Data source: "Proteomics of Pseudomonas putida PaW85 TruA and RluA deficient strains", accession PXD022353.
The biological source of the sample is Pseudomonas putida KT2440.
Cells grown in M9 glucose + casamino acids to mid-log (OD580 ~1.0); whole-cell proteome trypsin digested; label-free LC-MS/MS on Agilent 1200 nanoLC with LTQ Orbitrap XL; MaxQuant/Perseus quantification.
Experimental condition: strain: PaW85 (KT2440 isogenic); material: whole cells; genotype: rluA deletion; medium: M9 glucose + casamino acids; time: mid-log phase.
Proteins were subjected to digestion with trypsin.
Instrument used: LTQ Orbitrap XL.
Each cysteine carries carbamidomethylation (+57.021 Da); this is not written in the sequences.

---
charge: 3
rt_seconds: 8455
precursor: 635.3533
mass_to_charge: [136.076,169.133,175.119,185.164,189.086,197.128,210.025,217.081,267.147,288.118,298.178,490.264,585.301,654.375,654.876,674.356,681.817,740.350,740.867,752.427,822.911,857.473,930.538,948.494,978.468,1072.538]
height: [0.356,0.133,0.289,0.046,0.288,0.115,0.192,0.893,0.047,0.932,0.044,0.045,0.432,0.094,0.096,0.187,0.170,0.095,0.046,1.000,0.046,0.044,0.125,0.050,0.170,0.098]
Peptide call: SEALPVTYIIDDKGKVR - strong, 90%
Mods: none; Molecular formula: C85H142N22O27; Precursor error: -1.8 ppm; Explained intensity: 72%; Taxon: Pseudomonas putida; Measured neutral mass: 1903.038 Da
Assigned peaks: [(175.119, "y_1"), (930.538, "y_8"), (654.375, "y_11²⁺"), (752.427, "y_13²⁺"), (217.081, "b_2"), (288.118, "b_3"), (189.086, "a_2"), (169.133, "internal-PV-CO"), (197.128, "internal-PV"), (298.178, "internal-PVT"), (136.076, "imm. Y"), (654.876, "y_11²⁺ M+1")]